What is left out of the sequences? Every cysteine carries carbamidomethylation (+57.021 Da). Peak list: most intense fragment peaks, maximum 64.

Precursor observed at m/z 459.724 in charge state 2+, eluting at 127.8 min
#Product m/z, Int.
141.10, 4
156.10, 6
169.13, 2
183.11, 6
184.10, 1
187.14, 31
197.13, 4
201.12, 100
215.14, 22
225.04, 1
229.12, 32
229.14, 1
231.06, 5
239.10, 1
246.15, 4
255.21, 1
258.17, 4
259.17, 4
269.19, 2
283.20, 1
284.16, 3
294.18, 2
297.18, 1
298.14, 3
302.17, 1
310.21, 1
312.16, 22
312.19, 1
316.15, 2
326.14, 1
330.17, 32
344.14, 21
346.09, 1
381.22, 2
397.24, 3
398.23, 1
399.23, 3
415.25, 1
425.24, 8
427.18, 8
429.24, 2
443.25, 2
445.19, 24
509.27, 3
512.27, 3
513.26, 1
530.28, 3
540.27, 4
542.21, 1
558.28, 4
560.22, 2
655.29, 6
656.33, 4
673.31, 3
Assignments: int. IT-CO = 187.14, int. IT-H2O = 197.13, a2 = 201.12, int. IT = 215.14, b2 = 229.12, int. DD = 231.06, y2 = 246.15, a3 = 302.17, b3-H2O = 312.16, b3 = 330.17, y3-NH3 = 344.14, a4 = 415.25, b4-H2O = 425.24, b4 = 443.25, int. TLDD = 445.19, a5 = 530.28, b5-H2O = 540.27, b5 = 558.28, b6-H2O = 655.29, b6 = 673.31
Proposed peptide: DITLDDLN
Confidence: very high, 98%
Other contenders: n/a
Theoretical neutral mass: 917.4342 Da; Intensity explained: 80%; Bond coverage: 5 of 7; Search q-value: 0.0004; Protein match: Type II secretion system core protein G (B9G79_10910, A0A1Z3N999); Protein's organism: Bdellovibrio bacteriovorus; Order not shown by the fragments: D1-I2, L7-N8

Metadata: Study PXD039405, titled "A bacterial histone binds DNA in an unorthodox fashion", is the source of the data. Sample details: organism: Bdellovibrio bacteriovorus; material: cells; extract: whole cell extract; method: Q Exactive, HCD, 120 min gradient. The protein sample was treated with trypsin for digestion. Fragmentation used: HCD.